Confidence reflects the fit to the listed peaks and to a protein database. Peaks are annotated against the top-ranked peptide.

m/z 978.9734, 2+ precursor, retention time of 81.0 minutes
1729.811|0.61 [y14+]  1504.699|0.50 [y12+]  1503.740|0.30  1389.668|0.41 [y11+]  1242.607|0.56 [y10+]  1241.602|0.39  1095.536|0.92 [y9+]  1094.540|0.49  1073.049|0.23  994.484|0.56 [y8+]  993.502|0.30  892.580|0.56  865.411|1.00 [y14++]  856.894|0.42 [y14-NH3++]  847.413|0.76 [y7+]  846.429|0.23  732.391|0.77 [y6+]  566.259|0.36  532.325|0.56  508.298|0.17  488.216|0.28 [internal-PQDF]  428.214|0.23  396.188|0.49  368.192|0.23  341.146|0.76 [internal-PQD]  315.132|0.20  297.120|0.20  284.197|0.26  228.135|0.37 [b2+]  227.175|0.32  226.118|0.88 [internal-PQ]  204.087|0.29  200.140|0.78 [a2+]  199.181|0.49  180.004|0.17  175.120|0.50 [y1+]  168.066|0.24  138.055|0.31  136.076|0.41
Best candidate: NIPQDFFTFN(deam)SEEIVR (confidence 98%)
Modifications: deamidation on N10 | Theoretical neutral mass: 1955.9265 Da | Error: +2.9 ppm | Matched intensity: 58% | Bond coverage: 9 of 15 | Protein's organism: Bos taurus | Measured neutral mass: 1955.932 Da

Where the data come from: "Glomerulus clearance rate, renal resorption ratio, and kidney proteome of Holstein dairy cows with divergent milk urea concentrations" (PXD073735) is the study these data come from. Species of origin: Bos taurus. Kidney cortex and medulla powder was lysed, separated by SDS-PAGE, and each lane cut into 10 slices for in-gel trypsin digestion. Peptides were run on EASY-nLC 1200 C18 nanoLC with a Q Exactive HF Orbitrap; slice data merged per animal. The sample: strain: German Holstein; material: kidney cortex and medulla; medium: total mixed ration, 15% crude protein. Cleaved with trypsin. Which instrument? Q Exactive HF.